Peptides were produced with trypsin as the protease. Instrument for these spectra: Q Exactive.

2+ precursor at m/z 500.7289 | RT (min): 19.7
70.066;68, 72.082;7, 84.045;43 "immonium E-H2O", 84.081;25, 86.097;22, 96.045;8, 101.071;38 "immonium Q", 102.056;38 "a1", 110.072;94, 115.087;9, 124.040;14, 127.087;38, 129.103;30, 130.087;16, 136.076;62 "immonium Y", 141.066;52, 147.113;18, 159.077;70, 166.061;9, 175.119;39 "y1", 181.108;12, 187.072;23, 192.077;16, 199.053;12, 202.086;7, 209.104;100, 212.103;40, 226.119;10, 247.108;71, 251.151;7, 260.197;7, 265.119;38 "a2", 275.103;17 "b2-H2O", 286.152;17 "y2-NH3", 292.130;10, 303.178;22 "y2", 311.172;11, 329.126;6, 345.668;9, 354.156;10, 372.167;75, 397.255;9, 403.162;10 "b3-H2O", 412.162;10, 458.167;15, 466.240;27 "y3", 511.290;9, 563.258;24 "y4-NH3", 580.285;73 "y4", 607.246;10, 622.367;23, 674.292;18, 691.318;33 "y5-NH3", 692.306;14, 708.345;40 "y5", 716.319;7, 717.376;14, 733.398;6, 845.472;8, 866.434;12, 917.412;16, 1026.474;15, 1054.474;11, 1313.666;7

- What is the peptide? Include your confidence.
  1. EYQNYQR	very high
Likely also present: GEPNVHDEPQHIK (3+), giving 147.113 y1; 187.072 b2; 260.197 y2; 397.255 y3; 622.367 y5; 866.434 y7; 1313.666 y11